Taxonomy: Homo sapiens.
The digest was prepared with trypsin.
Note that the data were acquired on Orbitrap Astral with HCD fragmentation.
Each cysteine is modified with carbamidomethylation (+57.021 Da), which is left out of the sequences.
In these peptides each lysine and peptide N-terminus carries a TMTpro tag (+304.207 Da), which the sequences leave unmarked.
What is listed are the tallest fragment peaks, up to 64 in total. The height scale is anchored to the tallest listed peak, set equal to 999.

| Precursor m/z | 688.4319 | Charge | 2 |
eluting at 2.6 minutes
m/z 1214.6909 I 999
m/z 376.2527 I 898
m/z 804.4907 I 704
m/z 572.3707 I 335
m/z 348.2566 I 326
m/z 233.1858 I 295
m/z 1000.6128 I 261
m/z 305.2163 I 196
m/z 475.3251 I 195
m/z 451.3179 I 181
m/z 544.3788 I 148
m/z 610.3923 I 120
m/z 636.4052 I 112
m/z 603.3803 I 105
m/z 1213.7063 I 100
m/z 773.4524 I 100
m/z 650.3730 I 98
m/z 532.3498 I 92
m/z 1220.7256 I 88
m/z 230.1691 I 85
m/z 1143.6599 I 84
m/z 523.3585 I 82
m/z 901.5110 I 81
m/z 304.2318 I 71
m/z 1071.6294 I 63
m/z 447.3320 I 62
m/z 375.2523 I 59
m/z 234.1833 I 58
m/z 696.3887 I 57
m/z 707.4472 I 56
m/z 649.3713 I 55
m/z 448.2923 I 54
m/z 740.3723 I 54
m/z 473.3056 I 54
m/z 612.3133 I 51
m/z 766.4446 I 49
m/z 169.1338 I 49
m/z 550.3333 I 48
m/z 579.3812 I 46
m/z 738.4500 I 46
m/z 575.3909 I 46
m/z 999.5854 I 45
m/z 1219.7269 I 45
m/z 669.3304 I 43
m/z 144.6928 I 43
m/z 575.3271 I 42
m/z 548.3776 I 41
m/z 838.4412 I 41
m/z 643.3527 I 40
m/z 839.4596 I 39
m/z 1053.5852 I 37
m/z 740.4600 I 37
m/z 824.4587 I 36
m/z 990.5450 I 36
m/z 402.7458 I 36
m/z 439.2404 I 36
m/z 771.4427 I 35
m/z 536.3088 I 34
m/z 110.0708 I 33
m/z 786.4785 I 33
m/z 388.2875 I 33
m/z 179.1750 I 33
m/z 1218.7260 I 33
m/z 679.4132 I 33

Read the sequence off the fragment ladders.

In neutral form, the 2+ precursor at m/z 688.4319 has a mass of 1374.849 Da.

y series | from C-terminus | start H2O + H+ (19.018):
y1 451.3179: +432.3001 = K(+304.21)
y2 579.3812: +128.0633 = Q
y3 636.4052: +57.0240 = G
y4 707.4472: +71.0420 = A
y5 804.4907: +97.0435 = P
y7 1000.6128: +196.1221 = possibly P + V
What is left from the last y ion to MH+: 375.24 = A with the terminal +304.21

b ions, from the N-terminus, starting at a proton (1.007):
b1 376.2527: +375.2454 = A with the terminal +304.21
b2 473.3056: +97.0529 = P
b3 572.3707: +99.0651 = V
b5 740.4600: +168.0893 = possibly A + P
What remains between the final b ion and the whole peptide (MH+, less water)? 617.39 = a gap, left open

It matches APVPAGQK, which is 1374.848 Da by calculation.

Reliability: 99%
Ions assigned:
- 451.32: y1
- 579.38: y2
- 636.41: y3
- 707.45: y4
- 804.49: y5
- 402.75: y5++
- 1000.61: y7
- 376.25: b1
- 473.31: b2
- 572.37: b3
- 740.46: b5
- 348.26: a1
- 544.38: a3
- 679.41: prec-H2O++
- 305.22: tag ion